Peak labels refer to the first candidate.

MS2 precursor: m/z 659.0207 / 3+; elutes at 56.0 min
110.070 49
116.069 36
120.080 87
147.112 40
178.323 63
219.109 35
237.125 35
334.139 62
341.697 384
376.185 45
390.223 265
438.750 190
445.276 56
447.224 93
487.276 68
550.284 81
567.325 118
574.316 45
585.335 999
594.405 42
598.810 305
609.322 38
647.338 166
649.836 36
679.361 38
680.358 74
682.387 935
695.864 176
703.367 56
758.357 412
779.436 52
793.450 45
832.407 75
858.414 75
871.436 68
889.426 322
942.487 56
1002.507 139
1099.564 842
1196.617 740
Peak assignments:
* 147.112 = y1+ +K
* 445.276 = y4+ +QGL
* 574.316 = y5+ +E
* 703.367 = y6+ +E
* 832.407 = y7+ +E
* 889.426 = y8+ +G
* 1002.507 = y9+ +L
* 1099.564 = y10+ +P
* 550.284 = y10++
* 1196.617 = y11+ +P
* 598.810 = y11++
* 647.338 = y12++ +P
* 695.864 = y13++ +P
* 585.335 = b5+
* 682.387 = b6+ +P
* 341.697 = b6++
* 779.436 = b7+ +P
* 390.223 = b7++
* 438.750 = b8++ +P
* 487.276 = b9++ +P
* 567.325 = b5-H2O+
Putative IDs: {"RLLSDPPPPLGEEEQGLK": "very strong, 99%"}
Molecular formula: C87H143N23O29
Intensity explained: 81%
Bonds covered: 11 of 17
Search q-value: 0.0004
Observed mass: 1974.040 Da

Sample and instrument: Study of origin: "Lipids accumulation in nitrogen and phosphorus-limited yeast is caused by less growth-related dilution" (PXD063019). Species listed for the study: Yarrowia lipolytica and Rhodotorula toruloides. Recorded for this sample: strain: IFO0880; material: cells; method: label-free data-dependent acquisition, Orbitrap Fusion Lumos. Digest: trypsin. Fragmentation by HCD.